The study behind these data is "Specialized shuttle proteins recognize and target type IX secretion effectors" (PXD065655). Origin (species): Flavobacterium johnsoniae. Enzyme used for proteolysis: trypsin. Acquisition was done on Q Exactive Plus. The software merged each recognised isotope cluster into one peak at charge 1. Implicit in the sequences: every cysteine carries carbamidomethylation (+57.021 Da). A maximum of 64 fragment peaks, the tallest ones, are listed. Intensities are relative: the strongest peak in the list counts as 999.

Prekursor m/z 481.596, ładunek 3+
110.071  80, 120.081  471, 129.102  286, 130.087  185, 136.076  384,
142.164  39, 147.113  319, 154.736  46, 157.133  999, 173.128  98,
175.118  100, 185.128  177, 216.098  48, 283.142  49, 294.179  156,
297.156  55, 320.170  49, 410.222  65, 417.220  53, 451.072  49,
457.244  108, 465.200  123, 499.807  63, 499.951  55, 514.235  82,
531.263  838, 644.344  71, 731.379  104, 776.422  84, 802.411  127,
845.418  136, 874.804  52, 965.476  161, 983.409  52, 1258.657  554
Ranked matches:
* ALNTVVNSINNQR (0.99)
Chemical formula: C59H103N21O21; Share of listed intensity explained: 50%; Cleavages seen: 7 of 12; Protein match: Lipoprotein (SAMN05444388_108132, A0A1M5RFH9); Residues whose order the peaks leave open: A1-L2, N3-V6, N11-Q12
Peak identities: 157.133 a2, 531.263 y4, 1258.657 y11, 185.128 b2, 845.418 y7, 731.379 y6, 175.118 y1, 514.235 y4-NH3, 644.344 y5, 417.220 y3, 216.098 internal NT